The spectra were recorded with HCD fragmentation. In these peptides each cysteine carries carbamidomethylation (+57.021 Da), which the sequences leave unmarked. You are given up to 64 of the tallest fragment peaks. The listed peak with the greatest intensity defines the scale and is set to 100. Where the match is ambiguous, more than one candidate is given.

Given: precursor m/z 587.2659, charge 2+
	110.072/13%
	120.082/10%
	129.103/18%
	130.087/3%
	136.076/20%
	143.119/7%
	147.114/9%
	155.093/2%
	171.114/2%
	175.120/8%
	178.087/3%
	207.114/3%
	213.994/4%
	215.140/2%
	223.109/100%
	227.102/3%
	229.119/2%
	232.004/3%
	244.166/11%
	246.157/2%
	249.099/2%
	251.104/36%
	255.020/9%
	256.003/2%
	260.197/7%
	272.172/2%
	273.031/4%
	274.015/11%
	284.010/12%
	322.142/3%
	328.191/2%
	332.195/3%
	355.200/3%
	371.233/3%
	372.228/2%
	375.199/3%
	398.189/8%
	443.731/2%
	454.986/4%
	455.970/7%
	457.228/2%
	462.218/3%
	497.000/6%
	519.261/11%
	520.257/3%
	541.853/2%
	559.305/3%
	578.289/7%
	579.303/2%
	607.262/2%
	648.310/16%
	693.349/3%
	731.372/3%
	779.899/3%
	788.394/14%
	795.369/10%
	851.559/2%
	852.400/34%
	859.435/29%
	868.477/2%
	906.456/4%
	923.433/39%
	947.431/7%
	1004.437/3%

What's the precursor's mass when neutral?
1172.517 Da; that is (m/z − 1.00728) times 2.

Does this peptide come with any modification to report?
Yep: oxidation on M7.

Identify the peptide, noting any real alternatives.
SYAGFEM(+15.99)QPK, 90%

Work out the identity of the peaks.
120.08 = imm(F) | 129.10 = y1-H2O | 130.09 = y1-NH3 | 136.08 = imm(Y) | 147.11 = y1 | 223.11 = a2 | 244.17 = y2 | 251.10 = b2 | 322.14 = b3 | 355.20 = y3-NH3 | 372.23 = y3 | 398.19 = y6^2+ | 462.22 = y8^2+ | 519.26 = y4 | 648.31 = y5 | 731.37 = y6-CH4SO | 788.39 = y7-CH4SO | 795.37 = y6 | 852.40 = y7 | 859.44 = y8-CH4SO | 923.43 = y8

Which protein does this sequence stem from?
T-complex protein 1 subunit eta (CCT7, Q99832), residues 221 to 230.